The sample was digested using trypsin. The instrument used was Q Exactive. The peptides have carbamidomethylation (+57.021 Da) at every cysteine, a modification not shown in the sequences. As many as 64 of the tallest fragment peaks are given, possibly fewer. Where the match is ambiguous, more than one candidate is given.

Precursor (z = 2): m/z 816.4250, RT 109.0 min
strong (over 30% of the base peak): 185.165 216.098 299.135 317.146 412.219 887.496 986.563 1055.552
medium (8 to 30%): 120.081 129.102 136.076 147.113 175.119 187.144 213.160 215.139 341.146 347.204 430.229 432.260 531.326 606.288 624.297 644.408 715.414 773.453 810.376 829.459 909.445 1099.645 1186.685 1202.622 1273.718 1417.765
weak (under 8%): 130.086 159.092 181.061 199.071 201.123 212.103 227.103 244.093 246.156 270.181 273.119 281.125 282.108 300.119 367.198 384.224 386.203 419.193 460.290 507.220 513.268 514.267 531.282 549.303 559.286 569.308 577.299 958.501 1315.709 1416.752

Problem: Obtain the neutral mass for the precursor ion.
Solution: The neutral mass is 1630.835 Da, from (m/z − 1.00728) × 2.

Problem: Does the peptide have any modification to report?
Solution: No, none.

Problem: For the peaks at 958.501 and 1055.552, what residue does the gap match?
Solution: Gap of 97.051 observed, consistent with residue mass 97.053 for proline (P).

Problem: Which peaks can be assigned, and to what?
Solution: y1 +K (147.113), y3 +WV (432.260), y4 +V (531.326), y6 +PS (715.414), y7 +N (829.459), y8 +E (958.501), y9 +P (1055.552), y10 +F (1202.622), y11 +L (1315.709), y12 +T (1416.752), b2 +SQ (216.098), b3 +T (317.146), b4 +L (430.229), b5 +F (577.299), y1-H2O (129.102), y1-NH3 (130.086), b2-NH3 (199.071), b3-H2O (299.135), b3-NH3 (300.119), b4-H2O (412.219), b5-H2O (559.286), a5 (549.303), internal-TL-CO (187.144), internal-NP (212.103), internal-TL (215.139), internal-PE (227.103), internal-EN (244.093), internal-PEN (341.146), internal-PSVWV (569.308), internal-PENPSV (624.297), immonium F (120.081), immonium W (159.092)

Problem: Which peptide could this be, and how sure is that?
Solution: SQTLFPENPSVWVK
Certainty: high
Probable second peptide in the scan: VIGSSSLVNELALTAR, charge 2, m/z 815.46; its peaks: y1 (175.119), b2 (213.160), y2 (246.156), b3 (270.181), y3 (347.204), y4 (460.290), y6 (644.408), y7 (773.453), y8 (887.496), y9 (986.563), y10 (1099.645), y11 (1186.685), y12 (1273.718), y14 (1417.765)